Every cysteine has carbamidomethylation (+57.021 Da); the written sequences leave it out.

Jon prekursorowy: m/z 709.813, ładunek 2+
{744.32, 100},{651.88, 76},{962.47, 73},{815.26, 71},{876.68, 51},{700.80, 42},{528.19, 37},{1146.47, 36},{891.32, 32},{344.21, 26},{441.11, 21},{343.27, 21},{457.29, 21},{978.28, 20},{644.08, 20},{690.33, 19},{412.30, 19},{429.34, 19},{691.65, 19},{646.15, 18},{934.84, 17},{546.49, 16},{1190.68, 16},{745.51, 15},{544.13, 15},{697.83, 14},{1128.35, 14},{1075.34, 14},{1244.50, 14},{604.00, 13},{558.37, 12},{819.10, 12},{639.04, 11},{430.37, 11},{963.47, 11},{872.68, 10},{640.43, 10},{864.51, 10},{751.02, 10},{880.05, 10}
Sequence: VEDIFASESS[+79.9663]VR
Estimated confidence: 75%
Other candidates: VEDIFASES[+79.9663]SVR (25%)
Localization is not certain.
Peak labels (top candidate):
{744.32, 100} = y6,{651.88, 76} = ?,{962.47, 73} = y8,{815.26, 71} = y7,{876.68, 51} = ?,{700.80, 42} = parent-H2O++,{528.19, 37} = y4,{1146.47, 36} = b11-H3PO4,{891.32, 32} = b8,{344.21, 26} = b3,{441.11, 21} = y3,{343.27, 21} = y3-H3PO4,{457.29, 21} = b4,{978.28, 20} = b9,{644.08, 20} = ?,{690.33, 19} = ?,{412.30, 19} = ?,{429.34, 19} = a4,{691.65, 19} = ?,{646.15, 18} = y6-H3PO4,{934.84, 17} = ?,{546.49, 16} = ?,{1190.68, 16} = y10,{745.51, 15} = y6 13C,{544.13, 15} = ?,{697.83, 14} = ?,{1128.35, 14} = ?,{1075.34, 14} = y9,{1244.50, 14} = b11,{604.00, 13} = ?,{558.37, 12} = ?,{819.10, 12} = ?,{639.04, 11} = ?,{430.37, 11} = ?,{963.47, 11} = y8 13C,{872.68, 10} = ?,{640.43, 10} = ?,{864.51, 10} = y8-H3PO4,{751.02, 10} = ?,{880.05, 10} = ?

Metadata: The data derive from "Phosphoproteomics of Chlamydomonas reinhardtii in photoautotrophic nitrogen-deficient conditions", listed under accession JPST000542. The sample: organism: Chlamydomonas reinhardtii; material: cells; genotype: wild type; medium: photoautotrophic, nitrogen-deficient, air with 5% CO2. The protein sample was treated with trypsin for digestion. The peptides were measured on LTQ Orbitrap. Expect fragment mass errors of up to 0.5 m/z.